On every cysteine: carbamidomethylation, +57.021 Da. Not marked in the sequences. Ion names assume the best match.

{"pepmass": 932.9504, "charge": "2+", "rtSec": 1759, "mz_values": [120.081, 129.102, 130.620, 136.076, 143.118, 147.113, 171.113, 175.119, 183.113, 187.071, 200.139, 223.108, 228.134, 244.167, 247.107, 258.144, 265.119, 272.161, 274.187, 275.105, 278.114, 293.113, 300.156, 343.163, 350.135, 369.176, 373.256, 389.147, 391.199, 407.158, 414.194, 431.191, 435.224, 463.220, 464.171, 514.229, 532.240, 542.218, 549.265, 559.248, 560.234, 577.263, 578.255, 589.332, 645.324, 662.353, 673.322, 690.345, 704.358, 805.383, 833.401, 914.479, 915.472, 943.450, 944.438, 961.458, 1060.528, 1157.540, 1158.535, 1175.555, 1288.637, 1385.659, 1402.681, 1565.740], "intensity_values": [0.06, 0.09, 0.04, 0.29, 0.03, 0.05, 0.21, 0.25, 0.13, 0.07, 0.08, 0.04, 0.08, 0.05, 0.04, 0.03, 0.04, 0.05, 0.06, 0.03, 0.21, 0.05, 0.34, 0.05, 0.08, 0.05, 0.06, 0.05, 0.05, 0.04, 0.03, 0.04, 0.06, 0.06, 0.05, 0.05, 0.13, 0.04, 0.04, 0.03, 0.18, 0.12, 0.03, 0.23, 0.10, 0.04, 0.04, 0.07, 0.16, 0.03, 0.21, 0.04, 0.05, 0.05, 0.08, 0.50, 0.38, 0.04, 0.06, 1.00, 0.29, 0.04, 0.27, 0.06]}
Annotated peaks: 175.119 y1, 274.187 y2, 373.256 y3, 589.332 y5, 704.358 y6, 833.401 y7, 961.458 y8, 1060.528 y9, 1175.555 y10, 1288.637 y11, 1402.681 y12, 1565.740 y13, 171.113 b2, 300.156 b3, 463.220 b4, 577.263 b5, 690.345 b6, 943.450 y8-H2O, 944.438 y8-NH3, 1157.540 y10-H2O, 1158.535 y10-NH3, 1385.659 y12-NH3, 559.248 b5-H2O, 560.234 b5-NH3, 673.322 b6-NH3, 143.118 a2, 272.161 a3, 435.224 a4, 549.265 a5, 662.353 a6, 187.071 internal GE, 200.139 internal NI-CO, 228.134 internal NI, 265.119 internal EY-CO, 275.105 internal EY-H2O, 278.114 internal YN, 293.113 internal EY, 343.163 internal NID, 350.135 internal GEY, 389.147 internal EYN-H2O, 391.199 internal YNI, 407.158 internal EYN, 136.076 immonium Y
First choice: LGEYNIDVQEDSEVVR
Conf.: very high
Competing matches: none close
Mods: none
Mass error: +0.6 ppm
Explained intensity: 84%
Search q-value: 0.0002

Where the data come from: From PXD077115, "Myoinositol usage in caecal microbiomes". The sample comes from Gallus gallus. The study asks how gut bacteria of laying hens use myo-inositol, using anaerobic enrichment cultures from ileal and caecal digesta of three hens grown in minimal medium without myo-inositol, with unlabelled myo-inositol or with 13C-labelled myo-inositol. Cultures were sampled over a 36 h time course for metaproteomics with protein stable-isotope probing and 13C-NMR metabolomics. Sample details: material: enrichment culture cell pellet from caecal digesta; treatment: 13C-labelled myo-inositol, 1 mM; dose: 1 mM; time: 8 hour incubation; medium: anaerobic minimal medium, 39 °C. Enzyme: trypsin. Instrument: Q Exactive HF; fragmentation: HCD.